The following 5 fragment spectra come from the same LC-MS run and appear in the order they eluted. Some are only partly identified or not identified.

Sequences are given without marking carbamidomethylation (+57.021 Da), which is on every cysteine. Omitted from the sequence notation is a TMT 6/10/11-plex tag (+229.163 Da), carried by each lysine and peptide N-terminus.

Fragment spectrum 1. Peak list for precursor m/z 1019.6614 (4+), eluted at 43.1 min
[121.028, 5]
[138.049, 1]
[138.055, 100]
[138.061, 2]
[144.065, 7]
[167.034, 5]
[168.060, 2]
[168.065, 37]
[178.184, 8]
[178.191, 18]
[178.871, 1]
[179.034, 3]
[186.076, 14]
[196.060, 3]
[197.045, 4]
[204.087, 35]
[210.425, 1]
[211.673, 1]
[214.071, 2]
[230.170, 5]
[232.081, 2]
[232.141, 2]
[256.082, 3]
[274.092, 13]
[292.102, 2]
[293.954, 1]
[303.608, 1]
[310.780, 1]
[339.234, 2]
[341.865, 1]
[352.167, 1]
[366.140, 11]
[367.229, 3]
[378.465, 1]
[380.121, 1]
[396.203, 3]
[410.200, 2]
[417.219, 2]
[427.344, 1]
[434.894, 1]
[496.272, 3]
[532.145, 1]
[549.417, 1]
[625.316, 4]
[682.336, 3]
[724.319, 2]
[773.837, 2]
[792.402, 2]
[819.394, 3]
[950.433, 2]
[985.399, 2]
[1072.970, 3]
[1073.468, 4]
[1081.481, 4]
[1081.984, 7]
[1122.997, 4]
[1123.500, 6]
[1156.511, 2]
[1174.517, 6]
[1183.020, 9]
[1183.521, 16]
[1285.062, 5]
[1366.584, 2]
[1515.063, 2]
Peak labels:
y2: 232.141
y4: 417.219
y6: 724.319
y8: 985.399
b1: 367.229
b2: 496.272
b3: 625.316
b4: 682.336
b5: 819.394
b5++: 410.200
b6: 950.433
a1: 339.234
HexNAc fragment oxonium: 138.055
HexNAc fragment oxonium: 144.065
HexNAc-2H2O oxonium: 168.065
HexNAc-H2O oxonium: 186.076
HexNAc oxonium: 204.087
NeuAc-H2O oxonium: 274.092
NeuAc oxonium: 292.102
HexHexNAc oxonium: 366.140
Y0++: 1081.481
Y1++: 1183.020
intact tag: 230.170
Y0++ M+1: 1081.984
Y1++ M+1: 1183.521
Candidates, best first:
* HEEGHMLN[Glycan:HexNAc4Hex5NeuAc1]CTCFGQGR [0.90]

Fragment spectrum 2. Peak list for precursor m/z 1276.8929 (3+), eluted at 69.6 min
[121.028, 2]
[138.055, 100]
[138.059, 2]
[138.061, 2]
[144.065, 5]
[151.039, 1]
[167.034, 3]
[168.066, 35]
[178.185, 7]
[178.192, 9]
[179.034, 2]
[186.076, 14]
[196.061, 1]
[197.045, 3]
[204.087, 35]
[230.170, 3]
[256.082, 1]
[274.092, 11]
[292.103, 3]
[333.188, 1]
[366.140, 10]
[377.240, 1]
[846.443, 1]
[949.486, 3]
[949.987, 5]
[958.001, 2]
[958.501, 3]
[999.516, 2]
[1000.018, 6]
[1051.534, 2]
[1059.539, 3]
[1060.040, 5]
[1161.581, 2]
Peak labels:
y3: 333.188
y8: 846.443
b1: 377.240
b7-H2O: 1051.534
HexNAc fragment oxonium: 138.055
HexNAc fragment oxonium: 144.065
HexNAc-2H2O oxonium: 168.066
HexNAc-H2O oxonium: 186.076
HexNAc oxonium: 204.087
NeuAc-H2O oxonium: 274.092
NeuAc oxonium: 292.103
HexHexNAc oxonium: 366.140
Y0++: 958.001
Y1++: 1059.539
intact tag: 230.170
Y0++ M+1: 958.501
Y1++ M+1: 1060.040
Candidates, best first:
* FN[Glycan:HexNAc4Hex5NeuAc1]SSYLQGTNQITGR [0.90]

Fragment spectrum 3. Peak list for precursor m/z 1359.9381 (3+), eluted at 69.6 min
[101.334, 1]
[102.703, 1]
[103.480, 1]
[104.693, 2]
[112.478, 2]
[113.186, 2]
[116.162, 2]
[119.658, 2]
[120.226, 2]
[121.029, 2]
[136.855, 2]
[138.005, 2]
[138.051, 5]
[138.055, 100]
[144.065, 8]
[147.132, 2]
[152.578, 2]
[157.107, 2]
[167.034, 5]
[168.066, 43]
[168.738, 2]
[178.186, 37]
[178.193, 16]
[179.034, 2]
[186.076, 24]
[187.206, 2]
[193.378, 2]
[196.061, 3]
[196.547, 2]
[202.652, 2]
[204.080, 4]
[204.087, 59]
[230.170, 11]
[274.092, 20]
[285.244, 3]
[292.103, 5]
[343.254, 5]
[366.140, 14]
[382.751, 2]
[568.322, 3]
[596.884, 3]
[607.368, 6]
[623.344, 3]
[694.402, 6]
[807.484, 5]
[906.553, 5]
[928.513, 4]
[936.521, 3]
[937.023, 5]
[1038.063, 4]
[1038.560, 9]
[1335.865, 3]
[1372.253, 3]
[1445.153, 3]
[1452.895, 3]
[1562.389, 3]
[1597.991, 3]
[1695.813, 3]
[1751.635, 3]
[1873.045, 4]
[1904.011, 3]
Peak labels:
y3: 623.344
b1: 343.254
b3: 607.368
b4: 694.402
b5: 807.484
b6: 906.553
HexNAc fragment oxonium: 138.055
HexNAc fragment oxonium: 144.065
HexNAc-2H2O oxonium: 168.066
HexNAc-H2O oxonium: 186.076
HexNAc oxonium: 204.087
NeuAc-H2O oxonium: 274.092
NeuAc oxonium: 292.103
HexHexNAc oxonium: 366.140
Y0++: 936.521
Y1++: 1038.063
intact tag: 230.170
Y0++ M+1: 937.023
Y1++ M+1: 1038.560
Candidates, best first:
* ITYSIVQTN[Glycan:HexNAc4Hex5NeuAc2]CSK isolated at M+1 [0.90]

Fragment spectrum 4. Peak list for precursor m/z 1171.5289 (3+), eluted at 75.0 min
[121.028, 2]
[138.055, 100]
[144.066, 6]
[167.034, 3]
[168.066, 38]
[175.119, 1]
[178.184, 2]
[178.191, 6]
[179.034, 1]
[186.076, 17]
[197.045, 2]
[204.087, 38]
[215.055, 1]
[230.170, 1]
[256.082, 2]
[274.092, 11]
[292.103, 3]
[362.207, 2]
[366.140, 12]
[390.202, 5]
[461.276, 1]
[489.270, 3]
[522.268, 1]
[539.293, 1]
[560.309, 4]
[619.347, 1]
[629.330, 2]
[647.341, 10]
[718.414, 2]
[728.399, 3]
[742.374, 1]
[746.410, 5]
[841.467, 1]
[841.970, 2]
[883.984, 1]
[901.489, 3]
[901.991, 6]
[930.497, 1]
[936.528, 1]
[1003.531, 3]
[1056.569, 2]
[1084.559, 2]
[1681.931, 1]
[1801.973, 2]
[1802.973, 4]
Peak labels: nothing assigned
Candidates, best first: no confident match

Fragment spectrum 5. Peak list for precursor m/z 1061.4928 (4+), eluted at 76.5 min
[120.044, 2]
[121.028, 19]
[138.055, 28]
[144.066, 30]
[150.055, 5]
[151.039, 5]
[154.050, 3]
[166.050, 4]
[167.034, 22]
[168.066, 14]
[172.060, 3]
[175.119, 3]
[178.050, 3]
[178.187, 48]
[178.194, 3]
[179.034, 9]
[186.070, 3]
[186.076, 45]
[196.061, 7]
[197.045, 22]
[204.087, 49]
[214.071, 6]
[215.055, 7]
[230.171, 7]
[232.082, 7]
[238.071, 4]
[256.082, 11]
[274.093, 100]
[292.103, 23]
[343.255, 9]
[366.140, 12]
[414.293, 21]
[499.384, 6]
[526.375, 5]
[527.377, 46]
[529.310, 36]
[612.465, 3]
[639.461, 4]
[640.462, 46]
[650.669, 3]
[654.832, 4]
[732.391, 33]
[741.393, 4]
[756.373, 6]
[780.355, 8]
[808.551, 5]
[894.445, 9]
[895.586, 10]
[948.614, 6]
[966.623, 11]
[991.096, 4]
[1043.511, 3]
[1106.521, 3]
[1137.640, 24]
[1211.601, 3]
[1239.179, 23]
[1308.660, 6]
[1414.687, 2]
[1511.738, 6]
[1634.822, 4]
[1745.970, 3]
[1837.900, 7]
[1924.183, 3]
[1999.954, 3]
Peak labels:
y1: 175.119
y5: 529.310
y7: 741.393
y10: 1043.511
y12: 1211.601
y13: 1308.660
y13++: 654.832
y17: 1634.822
b1: 343.255
b2: 414.293
b3: 527.377
b4: 640.462
b6: 808.551
b7: 895.586
b8: 966.623
b16: 1745.970
b8-H2O: 948.614
a3: 499.384
a4: 612.465
HexNAc fragment oxonium: 138.055
HexNAc fragment oxonium: 144.066
HexNAc-2H2O oxonium: 168.066
HexNAc-H2O oxonium: 186.076
HexNAc oxonium: 204.087
NeuAc-H2O oxonium: 274.093
NeuAc oxonium: 292.103
HexHexNAc oxonium: 366.140
Y0++: 1137.640
Y1++: 1239.179
intact tag: 230.171
Candidates, best first:
* LAILPASAPPATSNPDPAVSR, carrying O-linked sugar of composition HexNAc3Hex3NeuAc3 (+1968.683 Da) at an undetermined site [0.90]

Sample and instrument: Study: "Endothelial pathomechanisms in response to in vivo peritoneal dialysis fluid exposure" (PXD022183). Derived from Homo sapiens. The proteins were cleaved with trypsin. Acquisition: HCD on Q Exactive.